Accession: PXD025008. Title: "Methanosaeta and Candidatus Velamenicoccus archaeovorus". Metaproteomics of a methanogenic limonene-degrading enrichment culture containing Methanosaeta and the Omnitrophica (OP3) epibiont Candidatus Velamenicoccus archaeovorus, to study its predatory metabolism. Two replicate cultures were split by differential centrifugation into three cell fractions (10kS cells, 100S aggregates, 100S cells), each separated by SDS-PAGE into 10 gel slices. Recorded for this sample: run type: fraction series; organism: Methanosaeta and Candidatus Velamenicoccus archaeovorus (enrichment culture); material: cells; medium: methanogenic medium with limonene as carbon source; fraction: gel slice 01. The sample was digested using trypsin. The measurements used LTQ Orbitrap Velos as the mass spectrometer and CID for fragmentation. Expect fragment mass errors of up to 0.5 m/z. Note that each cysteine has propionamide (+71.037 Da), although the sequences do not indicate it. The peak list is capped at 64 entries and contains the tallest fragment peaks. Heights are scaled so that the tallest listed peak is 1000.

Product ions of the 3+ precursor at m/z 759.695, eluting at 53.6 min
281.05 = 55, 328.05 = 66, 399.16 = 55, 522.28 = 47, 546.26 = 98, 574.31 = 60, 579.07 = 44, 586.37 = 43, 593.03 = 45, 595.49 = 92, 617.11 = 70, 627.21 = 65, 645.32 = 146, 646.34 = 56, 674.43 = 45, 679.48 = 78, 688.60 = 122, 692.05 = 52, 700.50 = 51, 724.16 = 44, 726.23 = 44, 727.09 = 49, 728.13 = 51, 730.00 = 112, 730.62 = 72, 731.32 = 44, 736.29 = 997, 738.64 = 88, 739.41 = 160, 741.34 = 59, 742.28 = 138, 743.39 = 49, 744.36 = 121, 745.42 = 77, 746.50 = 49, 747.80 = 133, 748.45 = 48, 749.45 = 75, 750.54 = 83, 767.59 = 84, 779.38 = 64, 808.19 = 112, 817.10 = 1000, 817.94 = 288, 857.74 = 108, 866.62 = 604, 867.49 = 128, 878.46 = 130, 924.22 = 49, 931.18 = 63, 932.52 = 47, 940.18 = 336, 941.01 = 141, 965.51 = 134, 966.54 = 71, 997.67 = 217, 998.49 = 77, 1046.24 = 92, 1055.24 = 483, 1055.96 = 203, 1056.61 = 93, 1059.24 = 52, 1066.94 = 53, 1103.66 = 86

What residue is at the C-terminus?
Lysine, K.

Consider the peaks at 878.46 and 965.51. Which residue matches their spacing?
The two peaks differ by 87.05; this matches serine (S), residue mass 87.03.

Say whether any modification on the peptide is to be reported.
No, none to report.

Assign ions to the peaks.
  522.28 y_4
  779.38 y_6 +QE
  878.46 y_7 +V
  965.51 y_8 +S
  595.49 y_10^2+ +SH
  688.60 y_12^2+ +GE
  767.59 y_14^2+ +GT
  817.10 y_15^2+ +V
  866.62 y_16^2+ +V
  940.18 y_17^2+ +F
  997.67 y_18^2+ +D
  1055.24 y_19^2+ +D
  1103.66 y_20^2+ +P
  736.29 y_20^3+
  399.16 b_4
  546.26 b_5 +F
  645.32 b_6 +V
  744.36 b_7 +V
  700.50 b_14^2+
  1046.24 y_19-18^2+
  730.00 y_13-18^2+ or y_20-18^3+
  646.34 b_6 13C
  966.54 y_8 13C

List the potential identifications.
APDDFVVGTGESHSVQEFVEK - firm

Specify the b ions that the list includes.
b4, b5, b6, b7 and b14.

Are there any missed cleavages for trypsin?
There are none.